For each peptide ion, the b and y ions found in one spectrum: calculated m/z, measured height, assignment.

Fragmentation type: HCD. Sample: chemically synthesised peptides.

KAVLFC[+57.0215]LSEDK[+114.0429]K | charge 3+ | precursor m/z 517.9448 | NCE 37
147.1128:10 = y_1
200.1394:6 = b_2
280.1837:3 = b_5++
299.2078:18 = b_3
389.2507:64 = y_2
412.2918:60 = b_4
417.2218:6 = y_6++
504.2776:34 = y_3
559.3602:65 = b_5
633.3203:24 = y_4
719.3909:46 = b_6
720.3522:100 = y_5
832.4750:6 = b_7
833.4363:30 = y_6
993.4670:4 = y_7

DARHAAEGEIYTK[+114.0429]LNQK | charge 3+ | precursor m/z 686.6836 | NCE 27
147.1128:16 = y_1
187.0713:5 = b_2
275.1714:5 = y_2
276.1379:5 = b_5++
311.6564:6 = b_6++
376.1777:13 = b_7++
389.2143:18 = y_3
404.6884:14 = b_8++
423.2456:14 = y_6++
469.2097:100 = b_9++
502.2984:18 = y_4
504.7773:21 = y_7++
525.7518:55 = b_10++
551.2685:12 = b_5
561.3193:5 = y_8++
607.2834:15 = b_11++
622.3056:9 = b_6
654.3513:6 = y_10++
657.8073:7 = b_12++
744.4363:25 = y_5
751.3482:13 = b_7
778.8762:8 = b_13++
808.3696:8 = b_8
835.4183:7 = b_14++
845.4839:43 = y_6
892.4398:9 = b_15++
937.4122:48 = b_9
1008.5472:61 = y_7
1050.4963:26 = b_10
1121.6313:12 = y_8
1213.5596:11 = b_11

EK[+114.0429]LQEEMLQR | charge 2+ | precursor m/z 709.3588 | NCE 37
175.1190:35 = y_1
303.1775:14 = y_2
372.1878:6 = b_2
416.2616:12 = y_3
485.2718:8 = b_3
547.3021:27 = y_4
676.3447:26 = y_5
805.3873:51 = y_6
933.4459:69 = y_7
1046.5299:100 = y_8

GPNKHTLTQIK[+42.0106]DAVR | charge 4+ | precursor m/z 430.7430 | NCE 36
155.0815:7 = b_2
175.1190:36 = y_1
269.1244:1 = b_3
274.1874:14 = y_2
315.6821:2 = y_5++
318.1666:7 = b_6++
345.2245:47 = y_3
374.7086:7 = b_7++
397.2194:6 = b_4
425.2325:11 = b_8++
459.2491:1 = b_12+++
460.2514:100 = y_4
489.2618:19 = b_9++
545.8038:6 = b_10++
630.3569:33 = y_5
635.3260:7 = b_6
743.4410:2 = y_6
748.4100:7 = b_7
849.4577:4 = b_8
977.5163:9 = b_9